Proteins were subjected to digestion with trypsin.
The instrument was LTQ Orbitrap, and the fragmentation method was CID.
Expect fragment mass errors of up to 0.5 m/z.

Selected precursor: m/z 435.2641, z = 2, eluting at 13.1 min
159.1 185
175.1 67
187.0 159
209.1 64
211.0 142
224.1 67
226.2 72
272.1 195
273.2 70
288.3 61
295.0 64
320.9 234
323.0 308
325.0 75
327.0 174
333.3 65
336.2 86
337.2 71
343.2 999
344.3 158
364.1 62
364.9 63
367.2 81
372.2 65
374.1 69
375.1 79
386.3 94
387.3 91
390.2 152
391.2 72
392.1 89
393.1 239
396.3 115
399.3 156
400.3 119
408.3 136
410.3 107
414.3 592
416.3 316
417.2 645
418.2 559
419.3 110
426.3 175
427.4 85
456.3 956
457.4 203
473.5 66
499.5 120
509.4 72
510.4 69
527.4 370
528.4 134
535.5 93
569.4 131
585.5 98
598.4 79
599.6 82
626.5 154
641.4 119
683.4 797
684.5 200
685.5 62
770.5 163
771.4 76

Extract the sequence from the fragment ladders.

The neutral mass of the precursor (m/z 435.2641, 2+) is 868.514 Da.

Series: y; read from: C-terminus; start: water plus a proton (19.018):
y1 175.1: +156.1 = R
y2 272.1: +97.0 = P
y3 343.2: +71.1 = A
y4 456.3: +113.1 = L/I
y5 569.4: +113.1 = L/I
y6 626.5: +57.1 = G
y7 683.4: +56.9 = G
y8 770.5: +87.1 = S
MH+ minus the last y ion: 99.0 = V

b ions, from the N-terminus, starting at a proton (1.007):
b(n) 187.0: +186.0 = maybe W, or A + D, or E + G, or S + V; order not shown
b(n) 414.3: +227.3 = maybe A + R, or K/Q + V, or L/I + N; order not shown
b(n) 527.4: +113.1 = L/I
b(n) 598.4: +71.0 = A
From the final b ion to the whole peptide (MH+ minus water): 253.1 = maybe P + R; order not shown

The matching sequence is VSGGLLAPR, which has a calculated mass of 868.513 Da. The steps do not tell L from I, so the letters chosen there are not shown by the ladders.

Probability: 99%
Matched peaks: y1 175.1 | y2 272.1 | y3 343.2 | y4 456.3 | y5 569.4 | y6 626.5 | y7 683.4 | y8 770.5 | b2 187.0 | b5 414.3 | b6 527.4 | b7 598.4 | b3-H2O 226.2 | b5-H2O 396.3 | b6-H2O 509.4 | a2 159.1 | p-H2O 2+ 426.3 | y4 iso1 457.4 | b6 iso1 528.4 | y7 iso1 684.5 | y8 iso1 771.4